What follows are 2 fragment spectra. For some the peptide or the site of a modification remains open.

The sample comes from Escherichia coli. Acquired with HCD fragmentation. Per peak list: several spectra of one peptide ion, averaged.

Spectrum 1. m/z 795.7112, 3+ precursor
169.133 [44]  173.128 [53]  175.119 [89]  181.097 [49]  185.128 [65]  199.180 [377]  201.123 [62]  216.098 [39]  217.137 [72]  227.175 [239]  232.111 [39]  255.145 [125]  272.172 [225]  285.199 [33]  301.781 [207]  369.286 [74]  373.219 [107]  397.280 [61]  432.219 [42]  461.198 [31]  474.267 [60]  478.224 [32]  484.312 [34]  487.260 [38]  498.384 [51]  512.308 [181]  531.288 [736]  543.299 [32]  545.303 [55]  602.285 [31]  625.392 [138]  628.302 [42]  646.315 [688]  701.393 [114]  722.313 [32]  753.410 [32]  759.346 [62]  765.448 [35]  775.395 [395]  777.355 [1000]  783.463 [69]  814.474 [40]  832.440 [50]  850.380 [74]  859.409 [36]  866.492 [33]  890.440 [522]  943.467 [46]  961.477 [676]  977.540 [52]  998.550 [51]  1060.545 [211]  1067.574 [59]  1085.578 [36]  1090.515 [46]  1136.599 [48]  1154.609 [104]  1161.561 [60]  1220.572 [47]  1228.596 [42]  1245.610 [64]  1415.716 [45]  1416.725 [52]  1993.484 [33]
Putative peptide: IIGIDLGTTNS(ph)C(cam)VAIMDGTTPR 0.70 or IIGIDLGTT(ph)NSC(cam)VAIMDGTTPR 0.25
Identified fragments, assuming the first:
- y1, 175.119
- int(AI), 185.128
- a2, 199.180
- int(TN), 216.098
- b2, 227.175
- y2-NH3, 255.145
- y2, 272.172
- a4, 369.286
- y3, 373.219
- b4, 397.280
- y4, 474.267
- a5, 484.312
- b5, 512.308
- y5, 531.288
- b6, 625.392
- y6-H2O, 628.302
- y6, 646.315
- y7-H2O, 759.346
- b8-H2O, 765.448
- y7, 777.355
- b8, 783.463
- b9-H2O, 866.492
- y8, 890.440
- y9-H2O, 943.467
- y9, 961.477
- b10, 998.550
- y10, 1060.545
- b11-H3PO4, 1067.574
- y11, 1220.572

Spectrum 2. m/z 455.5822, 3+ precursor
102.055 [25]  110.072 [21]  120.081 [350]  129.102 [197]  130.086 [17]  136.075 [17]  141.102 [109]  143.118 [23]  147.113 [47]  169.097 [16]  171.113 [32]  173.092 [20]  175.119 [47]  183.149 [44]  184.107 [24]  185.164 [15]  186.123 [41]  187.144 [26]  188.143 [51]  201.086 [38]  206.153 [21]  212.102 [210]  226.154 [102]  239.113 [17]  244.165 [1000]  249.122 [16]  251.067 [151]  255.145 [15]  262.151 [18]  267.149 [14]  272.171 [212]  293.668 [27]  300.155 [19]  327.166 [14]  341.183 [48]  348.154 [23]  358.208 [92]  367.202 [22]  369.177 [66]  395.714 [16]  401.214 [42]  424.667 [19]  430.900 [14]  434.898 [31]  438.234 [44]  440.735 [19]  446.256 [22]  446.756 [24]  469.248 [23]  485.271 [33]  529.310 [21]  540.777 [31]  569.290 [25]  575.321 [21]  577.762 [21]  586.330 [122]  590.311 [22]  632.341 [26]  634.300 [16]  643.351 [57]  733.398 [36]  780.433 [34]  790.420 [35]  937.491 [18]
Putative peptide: K(cam)VAEFFGKEPR 0.85 or (cam)-KVAEFFGKEPR 0.10
Share of listed intensity explained: 27%
Stretches of unproven order: A3-E4
Identified fragments, assuming the first:
- imm(E), 102.055
- imm(F), 120.081
- y1, 175.119
- y2-NH3, 255.145
- y2, 272.171
- y5²⁺, 293.668
- int(VAE), 300.155
- int(AEF), 348.154
- y6²⁺, 367.202
- y3, 401.214
- y7²⁺, 440.735
- b4, 485.271
- y4, 529.310
- y9²⁺, 540.777
- y5, 586.330
- y10²⁺, 590.311
- b5, 632.341
- y6, 733.398